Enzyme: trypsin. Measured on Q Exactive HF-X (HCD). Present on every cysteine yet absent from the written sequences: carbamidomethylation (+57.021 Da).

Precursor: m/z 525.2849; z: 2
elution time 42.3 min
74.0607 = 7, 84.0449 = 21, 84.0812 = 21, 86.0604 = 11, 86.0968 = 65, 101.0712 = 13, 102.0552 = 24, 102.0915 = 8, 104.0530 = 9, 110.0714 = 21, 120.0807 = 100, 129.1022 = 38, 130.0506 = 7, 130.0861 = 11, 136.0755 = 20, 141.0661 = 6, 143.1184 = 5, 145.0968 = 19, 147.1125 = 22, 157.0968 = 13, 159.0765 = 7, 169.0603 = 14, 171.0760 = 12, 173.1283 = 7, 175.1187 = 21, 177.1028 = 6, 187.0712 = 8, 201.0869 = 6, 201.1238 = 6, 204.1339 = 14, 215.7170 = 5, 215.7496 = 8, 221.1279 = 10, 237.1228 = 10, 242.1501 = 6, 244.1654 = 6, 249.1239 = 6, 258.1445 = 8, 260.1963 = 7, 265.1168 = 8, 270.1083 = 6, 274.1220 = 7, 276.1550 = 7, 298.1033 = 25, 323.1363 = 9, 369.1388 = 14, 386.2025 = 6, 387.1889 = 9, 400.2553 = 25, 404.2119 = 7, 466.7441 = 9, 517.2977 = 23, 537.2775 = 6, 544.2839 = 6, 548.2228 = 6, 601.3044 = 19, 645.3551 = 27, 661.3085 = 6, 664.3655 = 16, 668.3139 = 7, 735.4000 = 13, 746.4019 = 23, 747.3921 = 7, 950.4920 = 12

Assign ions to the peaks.
| m/z | ion |
|---|---|
| 74.0607 | imm(T) |
| 84.0812 | imm(K-NH3) |
| 120.0807 | imm(F) |
| 129.1022 | a2 |
| 130.0861 | y1-NH3 |
| 147.1125 | y1 |
| 157.0968 | b2 |
| 204.1339 | y2 |
| 242.1501 | y5-H2O²⁺ |
| 400.2553 | y4 |
| 466.7441 | y10-H2O²⁺ |
| 645.3551 | y7 |
| 746.4019 | y8 |
| 950.4920 | y10 |

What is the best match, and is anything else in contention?
VGFTGSTPVGK (confidence 99%)